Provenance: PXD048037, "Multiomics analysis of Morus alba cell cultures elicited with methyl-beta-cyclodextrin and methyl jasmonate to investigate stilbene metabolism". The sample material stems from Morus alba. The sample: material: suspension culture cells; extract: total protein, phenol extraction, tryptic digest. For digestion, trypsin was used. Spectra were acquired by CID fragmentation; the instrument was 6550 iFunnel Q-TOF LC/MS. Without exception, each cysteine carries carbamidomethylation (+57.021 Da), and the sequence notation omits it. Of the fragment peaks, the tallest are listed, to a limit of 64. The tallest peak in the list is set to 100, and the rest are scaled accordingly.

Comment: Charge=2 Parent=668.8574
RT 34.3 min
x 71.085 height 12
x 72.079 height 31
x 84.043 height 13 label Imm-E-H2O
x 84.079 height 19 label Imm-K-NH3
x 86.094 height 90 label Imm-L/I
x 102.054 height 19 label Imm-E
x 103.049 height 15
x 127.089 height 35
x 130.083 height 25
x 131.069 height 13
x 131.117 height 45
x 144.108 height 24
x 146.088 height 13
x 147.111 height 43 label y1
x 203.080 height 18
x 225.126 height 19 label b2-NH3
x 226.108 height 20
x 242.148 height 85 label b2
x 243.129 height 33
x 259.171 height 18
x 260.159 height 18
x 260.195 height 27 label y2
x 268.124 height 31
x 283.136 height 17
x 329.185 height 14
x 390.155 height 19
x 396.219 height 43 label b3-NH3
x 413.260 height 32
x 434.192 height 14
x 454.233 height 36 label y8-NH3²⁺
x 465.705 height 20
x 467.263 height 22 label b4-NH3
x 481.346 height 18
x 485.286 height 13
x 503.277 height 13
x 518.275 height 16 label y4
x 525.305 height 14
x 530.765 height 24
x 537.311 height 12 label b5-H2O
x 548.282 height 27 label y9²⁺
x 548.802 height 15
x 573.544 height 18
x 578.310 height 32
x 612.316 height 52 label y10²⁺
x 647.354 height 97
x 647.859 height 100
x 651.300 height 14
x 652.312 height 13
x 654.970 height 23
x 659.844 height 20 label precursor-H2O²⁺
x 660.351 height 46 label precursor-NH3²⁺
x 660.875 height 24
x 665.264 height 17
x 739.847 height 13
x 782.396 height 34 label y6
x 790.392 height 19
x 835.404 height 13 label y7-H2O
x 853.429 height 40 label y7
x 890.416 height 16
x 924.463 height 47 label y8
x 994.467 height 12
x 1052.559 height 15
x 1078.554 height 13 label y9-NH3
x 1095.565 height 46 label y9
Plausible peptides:
1) IQK(+43.01)AATYEEIK [90%]
PTMs: carbamylation on K3
Elemental formula: C59H97N15O20
Monoisotopic mass: 1335.7034 Da
Precursor error: -2.4 ppm
Cleavages seen: 8 of 10
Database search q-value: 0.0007
Neutral mass: 1335.700 Da
Stretches of unproven order: T6-Y7